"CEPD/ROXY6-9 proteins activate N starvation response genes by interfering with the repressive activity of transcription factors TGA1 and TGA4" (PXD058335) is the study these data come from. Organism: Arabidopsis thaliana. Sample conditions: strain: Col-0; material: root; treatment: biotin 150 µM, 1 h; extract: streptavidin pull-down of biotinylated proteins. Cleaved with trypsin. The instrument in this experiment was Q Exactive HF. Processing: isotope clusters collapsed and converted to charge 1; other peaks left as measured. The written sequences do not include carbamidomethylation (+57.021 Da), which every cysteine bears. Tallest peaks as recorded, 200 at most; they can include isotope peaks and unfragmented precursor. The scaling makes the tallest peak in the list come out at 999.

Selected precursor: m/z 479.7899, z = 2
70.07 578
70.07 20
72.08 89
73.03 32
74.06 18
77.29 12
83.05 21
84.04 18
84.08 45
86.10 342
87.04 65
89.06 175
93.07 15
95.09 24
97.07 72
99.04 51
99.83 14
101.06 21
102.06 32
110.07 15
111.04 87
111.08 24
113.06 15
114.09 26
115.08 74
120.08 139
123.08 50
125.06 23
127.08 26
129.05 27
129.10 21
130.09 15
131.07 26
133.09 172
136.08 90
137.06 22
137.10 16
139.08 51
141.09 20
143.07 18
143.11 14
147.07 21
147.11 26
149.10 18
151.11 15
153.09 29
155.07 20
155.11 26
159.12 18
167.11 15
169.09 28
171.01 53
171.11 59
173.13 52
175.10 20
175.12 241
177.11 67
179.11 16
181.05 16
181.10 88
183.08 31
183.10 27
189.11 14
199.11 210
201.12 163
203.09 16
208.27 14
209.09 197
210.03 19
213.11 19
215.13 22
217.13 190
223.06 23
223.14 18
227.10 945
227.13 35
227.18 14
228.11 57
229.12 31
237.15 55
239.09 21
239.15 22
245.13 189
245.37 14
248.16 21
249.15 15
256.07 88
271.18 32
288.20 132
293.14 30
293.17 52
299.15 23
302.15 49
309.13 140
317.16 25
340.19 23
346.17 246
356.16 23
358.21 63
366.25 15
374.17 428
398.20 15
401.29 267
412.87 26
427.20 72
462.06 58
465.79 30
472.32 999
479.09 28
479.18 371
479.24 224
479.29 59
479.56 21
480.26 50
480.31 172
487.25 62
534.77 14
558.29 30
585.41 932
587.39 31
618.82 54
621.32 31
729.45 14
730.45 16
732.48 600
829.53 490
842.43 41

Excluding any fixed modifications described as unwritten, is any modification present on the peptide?
Yes, specifically formylation on the N-terminus.

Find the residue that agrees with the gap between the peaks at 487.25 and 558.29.
Gap 71.04: alanine (A), residue mass 71.04.

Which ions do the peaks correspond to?
70.07 -> P immonium | 74.06 -> T immonium | 86.10 -> L/I immonium | 102.06 -> a1 | 120.08 -> F immonium | 175.12 -> y1 | 199.11 -> a2 | 209.09 -> b2-H2O | 217.13 -> PF-CO internal | 227.10 -> b2 | 227.18 -> LI internal | 228.11 -> b2 isotope | 245.13 -> PF internal | 271.18 -> y2-NH3 | 288.20 -> y2 | 346.17 -> a3 | 356.16 -> b3-H2O | 358.21 -> PFL internal | 374.17 -> b3 | 401.29 -> y3 | 472.32 -> y4 | 487.25 -> b4 | 558.29 -> b5 | 585.41 -> y5 | 732.48 -> y6 | 829.53 -> y7

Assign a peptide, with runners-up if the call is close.
[Formyl]-TPFLALIR, 85%

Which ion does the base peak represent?
m/z 472.32 = y4; the last 4 residues (ALIR), charge 1+.

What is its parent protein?
F18O14.25 (Q9LN45), residues 170 to 177 (other genes whose proteins hold it: 6).

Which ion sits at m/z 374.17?
Ion: b3. m/z: 374.17. Corresponds to the first 3 residues (TPF), charge 1+.